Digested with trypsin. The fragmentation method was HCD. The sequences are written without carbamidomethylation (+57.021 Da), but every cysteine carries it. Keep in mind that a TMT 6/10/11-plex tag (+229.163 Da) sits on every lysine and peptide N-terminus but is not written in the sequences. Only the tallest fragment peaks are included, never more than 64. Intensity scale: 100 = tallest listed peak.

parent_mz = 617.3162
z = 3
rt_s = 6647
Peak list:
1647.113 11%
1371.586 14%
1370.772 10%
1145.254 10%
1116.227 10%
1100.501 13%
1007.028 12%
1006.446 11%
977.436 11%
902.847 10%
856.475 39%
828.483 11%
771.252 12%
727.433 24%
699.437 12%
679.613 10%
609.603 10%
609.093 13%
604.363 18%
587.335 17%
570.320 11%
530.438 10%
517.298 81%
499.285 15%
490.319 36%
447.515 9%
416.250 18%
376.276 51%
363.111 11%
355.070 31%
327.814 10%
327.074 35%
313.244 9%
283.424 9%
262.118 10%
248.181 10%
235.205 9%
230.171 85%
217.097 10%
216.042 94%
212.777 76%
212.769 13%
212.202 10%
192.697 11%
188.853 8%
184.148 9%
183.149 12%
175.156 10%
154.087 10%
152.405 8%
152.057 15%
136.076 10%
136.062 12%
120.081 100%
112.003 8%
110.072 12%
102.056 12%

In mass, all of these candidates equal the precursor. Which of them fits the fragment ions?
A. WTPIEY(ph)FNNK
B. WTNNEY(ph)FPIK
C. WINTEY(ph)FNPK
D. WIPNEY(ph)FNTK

The answer is A.

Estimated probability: 0.99
Fragment annotation:
102.056: imm. E
120.081: imm. F
136.076: imm. Y
216.042: imm. Y(ph)
230.171: whole tag
376.276: y1+
416.250: b1+
490.319: y2+
499.285: b2-H2O+
517.298: b2+
587.335: y3-NH3+
604.363: y3+
699.437: a4+
727.433: b4+
828.483: a5+
856.475: b5+
977.436: y5-NH3+